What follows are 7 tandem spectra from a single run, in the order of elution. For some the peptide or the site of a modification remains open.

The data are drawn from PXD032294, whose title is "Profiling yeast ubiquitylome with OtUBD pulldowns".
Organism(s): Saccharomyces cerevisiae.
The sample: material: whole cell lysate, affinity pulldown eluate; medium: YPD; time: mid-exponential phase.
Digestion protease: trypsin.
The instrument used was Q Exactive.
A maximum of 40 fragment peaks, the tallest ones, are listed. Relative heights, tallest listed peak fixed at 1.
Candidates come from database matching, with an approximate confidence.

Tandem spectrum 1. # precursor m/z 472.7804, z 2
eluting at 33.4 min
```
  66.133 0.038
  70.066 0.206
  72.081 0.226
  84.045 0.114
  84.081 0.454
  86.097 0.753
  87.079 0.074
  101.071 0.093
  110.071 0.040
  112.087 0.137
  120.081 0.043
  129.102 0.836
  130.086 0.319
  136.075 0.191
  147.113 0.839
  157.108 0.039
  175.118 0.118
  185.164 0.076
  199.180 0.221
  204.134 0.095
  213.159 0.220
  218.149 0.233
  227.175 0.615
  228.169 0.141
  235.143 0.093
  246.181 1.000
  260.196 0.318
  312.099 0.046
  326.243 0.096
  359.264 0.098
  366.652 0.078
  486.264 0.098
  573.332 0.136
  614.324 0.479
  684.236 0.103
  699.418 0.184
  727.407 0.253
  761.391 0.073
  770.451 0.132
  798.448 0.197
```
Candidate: RLSEQLAK (prob. 0.75)
Explained peaks:
147.113	y1+
129.102	y1-H2O+
86.097	Imm-L/I
614.324	b5+
84.081	Imm-K-NH3
130.086	y1-NH3+
727.407	b6+
218.149	y2+
798.448	b7+
699.418	a6+
112.087	Imm-R-NH3
770.451	a7+
84.045	Imm-E-H2O
486.264	b4+
101.071	Imm-Q

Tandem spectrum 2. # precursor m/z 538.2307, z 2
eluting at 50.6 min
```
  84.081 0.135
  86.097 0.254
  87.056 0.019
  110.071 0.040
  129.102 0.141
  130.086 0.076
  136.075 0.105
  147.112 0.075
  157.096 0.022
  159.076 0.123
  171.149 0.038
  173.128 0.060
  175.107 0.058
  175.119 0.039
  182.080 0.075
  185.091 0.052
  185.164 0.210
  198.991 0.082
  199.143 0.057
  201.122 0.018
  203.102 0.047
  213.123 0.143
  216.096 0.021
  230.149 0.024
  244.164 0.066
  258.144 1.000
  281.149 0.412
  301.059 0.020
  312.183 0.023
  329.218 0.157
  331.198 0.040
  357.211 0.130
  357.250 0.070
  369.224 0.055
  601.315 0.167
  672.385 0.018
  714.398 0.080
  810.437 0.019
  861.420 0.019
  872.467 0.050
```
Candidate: TGTNSTFC(mmts)AK (prob. 0.45)
Explained peaks:
129.102	y1-H2O+
84.081	Imm-K-NH3
159.076	b2+
130.086	y1-NH3+
147.112	y1+
87.056	Imm-N
201.122	y2-NH3+

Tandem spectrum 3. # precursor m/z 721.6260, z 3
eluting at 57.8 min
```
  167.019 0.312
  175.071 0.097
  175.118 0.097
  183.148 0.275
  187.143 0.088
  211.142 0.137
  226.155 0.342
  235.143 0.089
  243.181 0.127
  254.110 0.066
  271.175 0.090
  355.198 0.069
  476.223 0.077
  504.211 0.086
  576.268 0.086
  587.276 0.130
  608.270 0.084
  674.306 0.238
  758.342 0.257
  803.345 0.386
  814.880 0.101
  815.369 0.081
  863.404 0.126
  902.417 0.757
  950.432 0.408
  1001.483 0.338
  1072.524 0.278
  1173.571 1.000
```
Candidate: no peptide assigned

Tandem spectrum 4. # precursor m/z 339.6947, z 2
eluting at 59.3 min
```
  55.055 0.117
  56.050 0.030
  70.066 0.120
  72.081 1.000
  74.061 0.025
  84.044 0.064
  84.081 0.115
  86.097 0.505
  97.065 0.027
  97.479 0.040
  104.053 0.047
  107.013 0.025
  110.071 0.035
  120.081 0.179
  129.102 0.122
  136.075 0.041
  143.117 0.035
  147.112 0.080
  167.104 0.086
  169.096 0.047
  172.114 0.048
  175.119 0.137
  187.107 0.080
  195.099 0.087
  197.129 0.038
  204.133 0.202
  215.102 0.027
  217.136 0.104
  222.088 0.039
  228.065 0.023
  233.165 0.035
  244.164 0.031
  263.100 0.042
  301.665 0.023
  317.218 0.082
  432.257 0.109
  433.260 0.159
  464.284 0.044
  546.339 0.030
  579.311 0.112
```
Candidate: unknown

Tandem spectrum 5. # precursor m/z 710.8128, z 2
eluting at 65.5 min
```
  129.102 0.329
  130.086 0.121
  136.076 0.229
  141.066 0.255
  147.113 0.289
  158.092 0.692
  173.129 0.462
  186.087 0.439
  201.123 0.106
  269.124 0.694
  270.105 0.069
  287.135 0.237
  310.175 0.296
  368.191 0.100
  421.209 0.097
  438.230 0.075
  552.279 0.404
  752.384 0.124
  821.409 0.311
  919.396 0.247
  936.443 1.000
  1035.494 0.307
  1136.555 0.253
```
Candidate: unidentified

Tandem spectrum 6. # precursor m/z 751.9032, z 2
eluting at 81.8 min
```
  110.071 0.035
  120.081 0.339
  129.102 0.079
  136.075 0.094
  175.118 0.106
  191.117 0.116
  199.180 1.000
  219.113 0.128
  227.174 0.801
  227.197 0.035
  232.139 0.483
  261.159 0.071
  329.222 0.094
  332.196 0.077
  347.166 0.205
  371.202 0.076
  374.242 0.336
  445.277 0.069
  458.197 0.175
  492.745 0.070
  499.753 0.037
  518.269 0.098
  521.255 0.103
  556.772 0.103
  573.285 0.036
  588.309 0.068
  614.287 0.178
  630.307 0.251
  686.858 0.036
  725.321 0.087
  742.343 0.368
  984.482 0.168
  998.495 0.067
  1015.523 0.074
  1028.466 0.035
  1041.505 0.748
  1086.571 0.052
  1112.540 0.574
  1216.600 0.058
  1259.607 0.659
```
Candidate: unidentified

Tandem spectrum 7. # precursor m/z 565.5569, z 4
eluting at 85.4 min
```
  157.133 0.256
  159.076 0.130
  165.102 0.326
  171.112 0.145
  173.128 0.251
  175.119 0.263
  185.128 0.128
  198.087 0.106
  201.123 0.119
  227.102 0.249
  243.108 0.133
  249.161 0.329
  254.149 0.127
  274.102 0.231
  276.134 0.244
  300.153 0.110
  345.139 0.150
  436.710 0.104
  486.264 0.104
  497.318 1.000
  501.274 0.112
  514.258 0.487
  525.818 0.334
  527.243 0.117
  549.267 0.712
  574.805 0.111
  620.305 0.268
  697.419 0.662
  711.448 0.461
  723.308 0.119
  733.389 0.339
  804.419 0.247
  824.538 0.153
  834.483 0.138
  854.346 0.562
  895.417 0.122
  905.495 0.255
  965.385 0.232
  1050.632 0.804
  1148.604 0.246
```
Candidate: none found